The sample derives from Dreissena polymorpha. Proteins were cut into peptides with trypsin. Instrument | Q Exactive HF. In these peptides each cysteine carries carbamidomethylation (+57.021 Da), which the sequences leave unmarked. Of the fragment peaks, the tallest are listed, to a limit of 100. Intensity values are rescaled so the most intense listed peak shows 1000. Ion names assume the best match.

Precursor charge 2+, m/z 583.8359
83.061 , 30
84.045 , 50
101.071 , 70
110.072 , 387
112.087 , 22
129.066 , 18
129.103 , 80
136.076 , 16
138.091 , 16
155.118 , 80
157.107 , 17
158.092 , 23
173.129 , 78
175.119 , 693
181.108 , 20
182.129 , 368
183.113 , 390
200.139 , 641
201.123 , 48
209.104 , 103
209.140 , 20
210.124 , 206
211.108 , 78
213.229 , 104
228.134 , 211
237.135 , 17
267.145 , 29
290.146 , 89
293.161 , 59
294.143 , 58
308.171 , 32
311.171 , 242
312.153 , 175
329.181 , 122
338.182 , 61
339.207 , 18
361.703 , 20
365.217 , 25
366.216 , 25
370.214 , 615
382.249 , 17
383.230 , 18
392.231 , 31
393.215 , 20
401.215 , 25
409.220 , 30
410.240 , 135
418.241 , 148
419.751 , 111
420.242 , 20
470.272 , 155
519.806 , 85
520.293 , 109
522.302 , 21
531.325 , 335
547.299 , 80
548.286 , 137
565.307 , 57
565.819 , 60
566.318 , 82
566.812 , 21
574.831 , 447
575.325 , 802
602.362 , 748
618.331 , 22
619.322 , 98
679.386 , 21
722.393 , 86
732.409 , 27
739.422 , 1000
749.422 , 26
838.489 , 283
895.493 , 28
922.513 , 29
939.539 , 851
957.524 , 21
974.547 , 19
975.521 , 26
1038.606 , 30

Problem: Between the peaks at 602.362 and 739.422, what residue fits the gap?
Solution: Delta = 137.060; match: histidine (H) (residue mass 137.059).

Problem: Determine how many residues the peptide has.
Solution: Its length is 10 residues.

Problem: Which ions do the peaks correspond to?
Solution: 175.119 y1 +R; 290.146 y2 +D; 418.241 y3 +K; 531.325 y4 +L; 602.362 y5 +A; 739.422 y6 +H; 370.214 y6^2; 838.489 y7 +V; 419.751 y7^2; 939.539 y8 +T; 470.272 y8^2; 1038.606 y9 +V; 519.806 y9^2; 228.134 b2 +QV; 329.181 b3 +T; 565.307 b5 +VH; 157.107 y1-H2O; 158.092 y1-NH3; 401.215 y3-NH3; 722.393 y6-NH3; 361.703 y6-NH3^2; 922.513 y8-NH3; 210.124 b2-H2O; 211.108 b2-NH3; 311.171 b3-H2O; 312.153 b3-NH3; 410.240 b4-H2O; 547.299 b5-H2O; 548.286 b5-NH3; 618.331 b6-H2O; 619.322 b6-NH3; 732.409 b7-NH3; 366.216 b7-H2O^2; 974.547 b9-H2O; 975.521 b9-NH3; 101.071 a1; 200.139 a2; 574.831 precursor-H2O^2; 575.325 precursor-NH3^2; 173.129 int(VT-CO); 181.108 int(HA-CO); 183.113 int(VT-H2O); 201.123 int(VT); 209.104 int(HA); 209.140 int(VH-CO); 237.135 int(VH); 308.171 int(VHA); 338.182 int(TVH); 409.220 int(TVHA); 84.045 immonium Q-NH3; 110.072 immonium H; 112.087 immonium R-NH3

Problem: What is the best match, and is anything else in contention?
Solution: QVTVHALKDR, probability 0.99

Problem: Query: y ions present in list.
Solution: y1, y2, y3, y4, y5, y6, y7, y8 and y9.

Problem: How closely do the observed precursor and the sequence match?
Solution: Using the theoretical m/z of 583.8357, one obtains an error of +0.4 ppm.